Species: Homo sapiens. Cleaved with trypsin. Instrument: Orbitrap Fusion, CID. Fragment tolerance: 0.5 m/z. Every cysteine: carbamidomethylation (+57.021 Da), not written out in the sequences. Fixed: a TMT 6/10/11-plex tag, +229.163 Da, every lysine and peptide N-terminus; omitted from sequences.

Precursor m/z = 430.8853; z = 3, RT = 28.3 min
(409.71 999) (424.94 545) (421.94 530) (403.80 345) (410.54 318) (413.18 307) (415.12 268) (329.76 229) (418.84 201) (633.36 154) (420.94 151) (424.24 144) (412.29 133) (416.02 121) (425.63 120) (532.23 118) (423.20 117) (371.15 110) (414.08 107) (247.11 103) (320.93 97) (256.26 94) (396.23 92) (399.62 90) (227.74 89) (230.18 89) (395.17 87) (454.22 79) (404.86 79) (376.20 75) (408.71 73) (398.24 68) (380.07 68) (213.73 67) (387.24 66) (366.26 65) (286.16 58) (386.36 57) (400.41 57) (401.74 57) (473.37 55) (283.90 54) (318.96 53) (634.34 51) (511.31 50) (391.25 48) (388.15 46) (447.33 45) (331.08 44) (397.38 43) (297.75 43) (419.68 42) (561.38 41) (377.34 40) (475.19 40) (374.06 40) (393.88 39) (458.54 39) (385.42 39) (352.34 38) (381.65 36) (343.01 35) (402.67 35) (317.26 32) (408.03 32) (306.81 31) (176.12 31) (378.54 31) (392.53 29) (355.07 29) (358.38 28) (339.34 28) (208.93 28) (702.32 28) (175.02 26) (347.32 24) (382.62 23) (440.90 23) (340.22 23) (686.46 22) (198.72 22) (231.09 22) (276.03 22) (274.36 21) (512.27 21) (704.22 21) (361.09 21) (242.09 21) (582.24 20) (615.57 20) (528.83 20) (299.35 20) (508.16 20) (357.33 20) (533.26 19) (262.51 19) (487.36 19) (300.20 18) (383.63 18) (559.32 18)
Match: SHGM[+15.9949]TGAQTR (99%)
Mods: oxidation on M4 | Calculated mass: 1289.6349 Da | Precursor mass error: -0.7 ppm | Share of listed intensity explained: 20% | Taxon: Homo sapiens | Observed mass: 1289.634 Da | Residues whose order the peaks leave open: S1-H2, A7-Q8
Peak assignments: 175.02 -> y1, 227.74 -> b2 2+, 256.26 -> b3 2+, 276.03 -> y2, 329.76 -> b4 2+, 371.15 -> b5-H2O 2+, 399.62 -> b6-H2O 2+, 424.94 -> precursor-H2O 3+, 454.22 -> b2, 475.19 -> y4, 511.31 -> b3, 512.27 -> b3 iso1, 532.23 -> y5, 533.26 -> y5 iso1, 633.36 -> y6, 634.34 -> y6 iso1